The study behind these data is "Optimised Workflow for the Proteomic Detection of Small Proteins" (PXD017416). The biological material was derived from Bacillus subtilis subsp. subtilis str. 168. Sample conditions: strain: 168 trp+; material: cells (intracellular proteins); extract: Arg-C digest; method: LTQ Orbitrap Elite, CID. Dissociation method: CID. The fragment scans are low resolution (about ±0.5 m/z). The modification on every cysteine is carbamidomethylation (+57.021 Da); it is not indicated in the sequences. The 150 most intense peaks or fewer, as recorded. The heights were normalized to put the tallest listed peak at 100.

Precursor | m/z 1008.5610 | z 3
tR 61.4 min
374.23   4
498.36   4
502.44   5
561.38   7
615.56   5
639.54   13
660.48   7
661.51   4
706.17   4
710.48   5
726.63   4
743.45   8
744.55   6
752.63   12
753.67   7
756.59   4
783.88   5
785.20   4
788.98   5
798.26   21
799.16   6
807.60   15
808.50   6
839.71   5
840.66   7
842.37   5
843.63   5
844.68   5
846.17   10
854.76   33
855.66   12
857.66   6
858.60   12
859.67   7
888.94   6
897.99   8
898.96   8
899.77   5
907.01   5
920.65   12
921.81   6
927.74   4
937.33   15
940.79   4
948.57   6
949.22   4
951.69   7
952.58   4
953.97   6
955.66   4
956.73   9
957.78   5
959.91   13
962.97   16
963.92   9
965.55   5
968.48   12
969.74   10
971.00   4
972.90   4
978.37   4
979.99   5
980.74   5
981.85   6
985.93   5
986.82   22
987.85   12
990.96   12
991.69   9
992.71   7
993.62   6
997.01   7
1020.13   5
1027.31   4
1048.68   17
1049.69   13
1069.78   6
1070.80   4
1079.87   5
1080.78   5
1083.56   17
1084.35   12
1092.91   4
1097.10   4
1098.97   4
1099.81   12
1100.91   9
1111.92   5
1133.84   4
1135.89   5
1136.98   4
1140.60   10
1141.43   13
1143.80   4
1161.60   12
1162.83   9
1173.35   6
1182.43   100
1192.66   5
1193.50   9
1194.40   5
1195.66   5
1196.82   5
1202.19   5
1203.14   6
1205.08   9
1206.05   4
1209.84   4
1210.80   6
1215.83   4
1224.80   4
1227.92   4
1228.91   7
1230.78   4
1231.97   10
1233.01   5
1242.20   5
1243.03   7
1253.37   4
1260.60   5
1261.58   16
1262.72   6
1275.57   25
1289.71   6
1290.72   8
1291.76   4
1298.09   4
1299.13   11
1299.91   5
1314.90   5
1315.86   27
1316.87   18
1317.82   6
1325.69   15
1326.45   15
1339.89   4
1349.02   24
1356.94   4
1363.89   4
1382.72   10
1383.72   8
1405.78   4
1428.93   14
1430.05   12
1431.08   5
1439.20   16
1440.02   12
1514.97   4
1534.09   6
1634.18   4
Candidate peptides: {"LAGGKLVLSKEGAEQIISEIQN[+0.9840]QLQNLK isolated at M+1": 0.40, "LAGGKLVLSKEGAEQ[+0.9840]IISEIQNQ[+0.9840]LQNLK": 0.15, "LAGGKLVLSKEGAEQ[+0.9840]IISEIQN[+0.9840]QLQNLK": 0.10, "LAGGKLVLSKEGAEQ[+0.9840]IISEIQ[+0.9840]NQLQNLK": 0.05}
Precursor neutral mass: 3022.661 Da (M+1 peak)
Interpreted peaks under the best match: 502.44: y4+, 615.56: y5+, 858.60: y7+, 986.82: y8+, 1099.81: y9+, 1228.91: y10+, 1315.86: y11+, 1428.93: y12+, 1299.13: y23++, 639.54: b7+, 752.63: b8+, 839.71: b9+, 1224.80: b13+, 798.26: b16++, 854.76: b17++, 962.97: b19++, 1083.56: b21++, 1140.60: b22++, 1205.08: b23++, 1261.58: b24++, 1325.69: b25++, 1439.20: b27++, 959.91: b27+++, 1382.72: b26++ or y25-H2O++, 753.67: b8+ M+1, 859.67: y7+ M+1, 987.85: y8+ M+1, 1100.91: y9+ M+1, 1316.87: y11+ M+1, 1430.05: y12+ M+1